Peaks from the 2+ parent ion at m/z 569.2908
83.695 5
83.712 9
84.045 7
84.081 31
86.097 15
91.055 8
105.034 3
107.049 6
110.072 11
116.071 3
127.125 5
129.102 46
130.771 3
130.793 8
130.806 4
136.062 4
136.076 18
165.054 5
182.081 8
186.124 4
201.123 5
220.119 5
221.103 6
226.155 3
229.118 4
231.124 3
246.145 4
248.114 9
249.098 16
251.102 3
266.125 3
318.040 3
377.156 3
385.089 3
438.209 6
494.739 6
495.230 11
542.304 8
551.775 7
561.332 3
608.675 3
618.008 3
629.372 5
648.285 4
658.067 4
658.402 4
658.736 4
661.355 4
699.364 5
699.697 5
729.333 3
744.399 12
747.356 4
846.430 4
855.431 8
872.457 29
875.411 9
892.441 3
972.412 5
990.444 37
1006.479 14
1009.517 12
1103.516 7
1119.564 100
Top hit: QHQDRVQNL (99%)
Calculated mass: 1136.5687 Da | Precursor mass error: -1.4 ppm | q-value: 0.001 | Order not fixed by the main ion series: R5-Q7
Assignments: [(872.457, "y7"), (249.098, "b2-NH3"), (86.097, "imm. L/I"), (1006.479, "b8"), (744.399, "y6"), (1009.517, "y8"), (110.072, "imm. H"), (495.230, "b8-NH3^2"), (875.411, "b7-NH3"), (248.114, "b2-H2O"), (855.431, "y7-NH3"), (84.045, "imm. Q-NH3"), (494.739, "b8-H2O^2"), (438.209, "b7-NH3^2"), (629.372, "y5"), (648.285, "b5-NH3"), (246.145, "y2"), (747.356, "b6-NH3"), (229.118, "y2-NH3"), (266.125, "b2"), (377.156, "b3-NH3"), (892.441, "b7")]

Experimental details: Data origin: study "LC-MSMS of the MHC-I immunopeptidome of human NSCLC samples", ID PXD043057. The sample was sourced from Homo sapiens. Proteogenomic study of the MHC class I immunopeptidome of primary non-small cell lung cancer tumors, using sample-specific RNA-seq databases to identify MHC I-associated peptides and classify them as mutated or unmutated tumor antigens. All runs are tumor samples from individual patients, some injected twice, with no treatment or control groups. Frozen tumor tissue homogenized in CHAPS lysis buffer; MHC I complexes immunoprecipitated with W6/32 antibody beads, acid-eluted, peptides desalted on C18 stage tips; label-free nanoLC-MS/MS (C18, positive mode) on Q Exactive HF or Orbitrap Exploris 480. Recorded for this sample: material: lung tumor tissue; clinical group: non-small cell lung carcinoma; extract: MHC class I immunoprecipitation (W6/32), eluted peptides. Undigested sample; no protease applied.